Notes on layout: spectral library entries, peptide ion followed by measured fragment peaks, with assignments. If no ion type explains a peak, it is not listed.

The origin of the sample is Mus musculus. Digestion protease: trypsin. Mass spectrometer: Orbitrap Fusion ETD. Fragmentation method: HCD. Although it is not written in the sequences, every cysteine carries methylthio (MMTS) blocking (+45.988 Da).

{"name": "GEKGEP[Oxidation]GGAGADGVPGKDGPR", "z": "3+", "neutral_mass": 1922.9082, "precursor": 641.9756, "ions": [[1198.543, 73, "b14"], [1125.568, 39, "y12"], [1099.469, 163, "b13"], [997.508, 62, "y10"], [882.481, 96, "y9"], [856.384, 50, "b10"], [805.386, 46, "y18++"], [799.366, 41, "b9"], [726.392, 999, "y7"], [712.352, 186, "y16++"], [709.367, 43, "y7-NH3"], [629.340, 117, "y6"], [614.286, 45, "b6"], [550.241, 41, "b13++"], [501.232, 122, "b5"], [444.224, 46, "y4"], [427.198, 57, "y4-NH3"], [372.189, 38, "b4"], [363.699, 311, "y7++"], [354.178, 44, "b4-H2O"], [329.194, 267, "y3"], [315.168, 42, "b3"], [297.157, 40, "b3-H2O"], [228.098, 36, "internal-P[Oxidation]GG"], [175.119, 76, "y1"]]}
Match probability: 0.85

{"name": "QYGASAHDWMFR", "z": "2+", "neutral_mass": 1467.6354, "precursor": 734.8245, "ions": [[1340.589, 100, "y11"], [1177.525, 956, "y10"], [1120.502, 181, "y9"], [1049.464, 573, "y8"], [962.431, 377, "y7"], [891.395, 662, "y6"], [813.321, 216, "b8-NH3"], [812.333, 130, "b8-H2O"], [754.336, 593, "y5"], [726.319, 999, "precursor-NH3++"], [725.821, 699, "precursor-H2O++"], [670.798, 124, "y11++"], [639.307, 902, "y4"], [589.263, 171, "y10++"], [525.236, 137, "y8++"], [453.226, 148, "y3"], [446.199, 163, "y6++"], [403.161, 130, "b4-NH3"], [402.177, 100, "b4-H2O"], [332.124, 230, "b3-NH3"], [322.187, 114, "y2"], [292.128, 93, "b2"], [275.102, 176, "b2-NH3"], [274.117, 155, "b2-H2O"], [264.133, 323, "a2"], [175.118, 323, "y1"], [136.075, 181, "immonium Y"], [120.080, 156, "immonium F"]]}
Match probability: 0.99

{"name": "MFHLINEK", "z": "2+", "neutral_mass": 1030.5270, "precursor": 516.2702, "ions": [[753.426, 548, "y6"], [616.366, 677, "y5"], [503.285, 415, "y4"], [416.177, 533, "b3"], [390.200, 335, "y3"], [377.218, 792, "y6++"], [251.122, 581, "a2"], [147.113, 514, "y1"], [130.087, 530, "y1-NH3"], [129.103, 999, "y1-H2O"], [120.081, 384, "immonium F"]]}
Match probability: 0.99